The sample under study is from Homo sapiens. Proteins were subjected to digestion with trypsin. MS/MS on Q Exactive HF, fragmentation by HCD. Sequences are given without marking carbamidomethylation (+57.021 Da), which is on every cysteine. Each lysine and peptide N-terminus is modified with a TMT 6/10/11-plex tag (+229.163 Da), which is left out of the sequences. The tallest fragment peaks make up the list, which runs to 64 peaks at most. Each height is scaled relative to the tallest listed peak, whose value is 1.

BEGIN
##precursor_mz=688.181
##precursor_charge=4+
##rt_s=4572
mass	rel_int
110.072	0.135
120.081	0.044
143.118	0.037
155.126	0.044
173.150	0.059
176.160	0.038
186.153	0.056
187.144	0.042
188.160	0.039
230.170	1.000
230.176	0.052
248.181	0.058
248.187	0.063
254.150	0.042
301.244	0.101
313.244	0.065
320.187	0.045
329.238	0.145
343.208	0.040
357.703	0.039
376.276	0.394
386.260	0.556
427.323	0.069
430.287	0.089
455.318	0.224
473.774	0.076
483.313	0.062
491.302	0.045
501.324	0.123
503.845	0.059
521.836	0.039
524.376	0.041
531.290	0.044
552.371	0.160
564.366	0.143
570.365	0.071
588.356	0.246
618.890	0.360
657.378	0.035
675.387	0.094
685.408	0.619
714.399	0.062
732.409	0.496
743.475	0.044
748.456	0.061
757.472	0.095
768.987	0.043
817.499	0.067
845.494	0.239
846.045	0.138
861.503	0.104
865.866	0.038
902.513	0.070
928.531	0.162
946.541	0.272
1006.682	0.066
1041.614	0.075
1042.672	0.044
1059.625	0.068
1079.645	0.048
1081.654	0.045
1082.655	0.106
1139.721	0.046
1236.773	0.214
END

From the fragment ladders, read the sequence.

The precursor ion (m/z 688.181, charge 4+) has a neutral mass of 2748.695 Da.

The y series goes from the C-terminus, and its starting value is water plus a proton (19.018):
y1 376.276: +357.258 = K(+229.16)
y2 491.302: +115.026 = D
y4 685.408: +194.106 = a mass that would fit P + P
y5 1042.672: +357.264 = K(+229.16)
y6 1139.721: +97.049 = P
y7 1236.773: +97.052 = P
Going from the last y ion to the whole peptide (MH+): 1512.93 = an open gap

Beginning at a proton (1.007), read the b ions from the N-terminus:
b1 329.238: +328.231 = V with the terminal +229.16
b2 430.287: +101.049 = T
b3 501.324: +71.037 = A
b4 588.356: +87.032 = S
b5 675.387: +87.031 = S
b6 732.409: +57.022 = G
b7 845.494: +113.085 = L/I
b8 946.541: +101.047 = T
b9 1059.625: +113.084 = L/I

Joining the ladders at b 1059.625 and y 1236.773: 454.31 = maybe K(+229.16) + P; order not shown

Result: VTASSGLTL[454.31]PPK[194.106]DK, incomplete where a mass is shown. Each L may be isoleucine.

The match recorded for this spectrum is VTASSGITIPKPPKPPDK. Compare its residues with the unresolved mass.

454.31 Da is PK[TMT6plex], whose residues add up to 454.311.
194.106 Da is PP, whose residues add up to 194.106.
The peptide's calculated mass is 2748.692 Da.

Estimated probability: 99%
Explained peaks: [(230.170, "intact tag"), (301.244, "a1"), (329.238, "b1"), (343.208, "y4++"), (376.276, "y1"), (427.323, "int. PK-CO"), (430.287, "b2"), (455.318, "int. PK"), (483.313, "b3-H2O"), (491.302, "y2"), (501.324, "b3"), (521.836, "y5++"), (552.371, "int. PKP"), (564.366, "y9+++"), (570.365, "y6++"), (588.356, "b4"), (618.890, "y7++"), (657.378, "b5-H2O"), (675.387, "b5"), (685.408, "y4"), (714.399, "b6-H2O"), (732.409, "b6"), (757.472, "b11++"), (817.499, "a7"), (845.494, "b7"), (846.045, "y9++"), (861.503, "int. PPKPPD"), (928.531, "b8-H2O"), (946.541, "b8"), (1006.682, "int. PKPPK"), (1041.614, "b9-H2O"), (1042.672, "y5"), (1059.625, "b9"), (1139.721, "y6"), (1236.773, "y7")]